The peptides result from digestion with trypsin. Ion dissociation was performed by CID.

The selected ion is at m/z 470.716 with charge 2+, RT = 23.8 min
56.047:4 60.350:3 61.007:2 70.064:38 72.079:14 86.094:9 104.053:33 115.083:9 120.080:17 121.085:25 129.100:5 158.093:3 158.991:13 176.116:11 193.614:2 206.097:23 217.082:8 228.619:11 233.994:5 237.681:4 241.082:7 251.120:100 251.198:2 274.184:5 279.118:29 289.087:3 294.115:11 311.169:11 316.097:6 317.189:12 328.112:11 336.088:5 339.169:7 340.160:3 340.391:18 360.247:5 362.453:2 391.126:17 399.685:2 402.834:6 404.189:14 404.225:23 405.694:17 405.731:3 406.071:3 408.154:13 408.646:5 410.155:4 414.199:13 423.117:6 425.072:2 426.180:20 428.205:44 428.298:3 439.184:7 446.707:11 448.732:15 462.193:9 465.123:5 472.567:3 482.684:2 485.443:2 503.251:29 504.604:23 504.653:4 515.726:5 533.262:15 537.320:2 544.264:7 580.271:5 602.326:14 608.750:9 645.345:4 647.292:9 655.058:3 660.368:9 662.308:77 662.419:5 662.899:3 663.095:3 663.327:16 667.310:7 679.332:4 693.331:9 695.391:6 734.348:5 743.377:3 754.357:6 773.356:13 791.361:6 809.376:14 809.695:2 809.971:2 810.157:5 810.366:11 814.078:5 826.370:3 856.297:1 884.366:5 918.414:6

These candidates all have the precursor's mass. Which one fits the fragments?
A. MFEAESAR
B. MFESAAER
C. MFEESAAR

Answer: C

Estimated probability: 0.99
Ions assigned:
251.120	a2
662.308	y6
104.053	immonium M
279.118	b2
404.225	y4
120.080	immonium F
533.262	y5
809.376	y7
408.154	b3
317.189	y3
462.193	parent-NH3²⁺
791.361	y7-H2O
158.093	y1-NH3
193.614	y4-H2O²⁺